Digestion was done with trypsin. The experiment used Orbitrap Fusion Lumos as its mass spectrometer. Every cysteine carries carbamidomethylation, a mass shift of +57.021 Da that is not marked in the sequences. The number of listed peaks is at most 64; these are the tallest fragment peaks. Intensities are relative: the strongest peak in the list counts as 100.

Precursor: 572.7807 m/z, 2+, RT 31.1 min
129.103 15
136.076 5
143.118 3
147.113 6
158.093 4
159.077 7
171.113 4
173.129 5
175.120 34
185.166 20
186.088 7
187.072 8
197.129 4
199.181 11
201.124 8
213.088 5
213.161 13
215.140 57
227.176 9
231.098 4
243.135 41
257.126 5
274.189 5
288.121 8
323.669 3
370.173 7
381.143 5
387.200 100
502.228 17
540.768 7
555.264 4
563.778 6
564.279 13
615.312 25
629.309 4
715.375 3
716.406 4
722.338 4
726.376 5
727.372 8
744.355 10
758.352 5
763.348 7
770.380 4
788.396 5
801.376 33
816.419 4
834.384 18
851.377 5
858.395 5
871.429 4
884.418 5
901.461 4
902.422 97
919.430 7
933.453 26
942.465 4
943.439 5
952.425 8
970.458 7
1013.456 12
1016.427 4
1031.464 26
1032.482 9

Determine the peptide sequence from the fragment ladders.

The precursor, m/z 572.7807 with charge state 2+, has neutral mass 1143.547 Da.

y series, reading in from the C-terminus, initial value water plus a proton (19.018):
y1 175.120: +156.102 = R
y3 387.200: +212.080 = a gap that may be D + P (this step gives no order)
y4 502.228: +115.028 = D
y5 615.312: +113.084 = L/I
y6 744.355: +129.043 = E
y7 801.376: +57.021 = G
y8 902.422: +101.046 = T
y9 1031.464: +129.042 = E
The whole peptide (MH+) lies 113.09 above the last y ion, matching L/I

Combined: LETGELD{212.080}R. These steps give only the mass of each gap. L = Leu or Ile.

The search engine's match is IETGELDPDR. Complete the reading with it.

212.080 = PD (calculated 212.080)
Peptide mass: 1143.541 Da (calculated).

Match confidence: 99%
Assigned peaks:
158.093  y1-NH3
159.077  int. TG
175.120  y1
187.072  int. GE
213.088  int. DP
215.140  a2
231.098  int. ET
243.135  b2
288.121  int. ETG
370.173  y3-NH3
387.200  y3
502.228  y4
563.778  parent-H2O^2+
615.312  y5
744.355  y6
801.376  y7
884.418  y8-H2O
902.422  y8
952.425  b9-H2O
1013.456  y9-H2O
1031.464  y9